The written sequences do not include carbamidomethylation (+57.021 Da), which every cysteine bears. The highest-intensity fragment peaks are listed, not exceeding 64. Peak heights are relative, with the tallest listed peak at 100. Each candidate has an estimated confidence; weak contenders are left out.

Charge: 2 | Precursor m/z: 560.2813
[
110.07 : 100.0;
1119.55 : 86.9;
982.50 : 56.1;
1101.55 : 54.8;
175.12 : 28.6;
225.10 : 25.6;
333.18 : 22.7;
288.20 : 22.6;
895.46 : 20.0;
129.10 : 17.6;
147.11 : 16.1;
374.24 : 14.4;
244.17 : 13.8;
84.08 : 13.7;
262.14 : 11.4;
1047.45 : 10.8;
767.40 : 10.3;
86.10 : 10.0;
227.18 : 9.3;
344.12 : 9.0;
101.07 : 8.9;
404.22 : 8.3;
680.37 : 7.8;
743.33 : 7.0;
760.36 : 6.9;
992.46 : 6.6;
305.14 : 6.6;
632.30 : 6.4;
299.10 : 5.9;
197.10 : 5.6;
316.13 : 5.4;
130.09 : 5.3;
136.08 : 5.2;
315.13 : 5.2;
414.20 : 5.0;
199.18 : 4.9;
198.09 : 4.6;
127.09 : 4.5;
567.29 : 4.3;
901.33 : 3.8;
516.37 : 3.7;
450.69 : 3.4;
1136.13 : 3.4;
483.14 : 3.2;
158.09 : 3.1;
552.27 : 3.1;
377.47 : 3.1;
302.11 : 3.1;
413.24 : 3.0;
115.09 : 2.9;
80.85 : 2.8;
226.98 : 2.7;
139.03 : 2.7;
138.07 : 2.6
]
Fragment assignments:
175.12  y1
404.22  y3
567.29  y4
680.37  y5
767.40  y6
895.46  y7
982.50  y8
225.10  b2
158.09  y1-NH3
197.10  a2
1119.55  precursor
86.10  immonium L/I
101.07  immonium Q
110.07  immonium H
136.08  immonium Y
Best hit: HSQSLYTQR (prob. 0.99)
PTMs: none
Formula: C47H74N16O16
Precursor error: +1.1 ppm
Source protein: RNA-directed DNA polymerase (HWQ14_04565, A0A7H8UBR1)
Location: 4-12
Taxon: Enterobacter cloacae

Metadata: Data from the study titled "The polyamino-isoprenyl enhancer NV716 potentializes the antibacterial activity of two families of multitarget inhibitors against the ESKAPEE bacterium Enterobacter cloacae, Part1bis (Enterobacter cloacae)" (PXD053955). The biological source of the sample is Enterobacter cloacae. Experimental condition: strain: ATCC 23355; material: cell lysate; extract: streptavidin enrichment of click-labelled proteins. Proteolysis was carried out with trypsin. What were the spectra measured on? Q Exactive Plus. These are deconvoluted peaks, so an ion of higher charge, the precursor included, can appear at its 1+ m/z.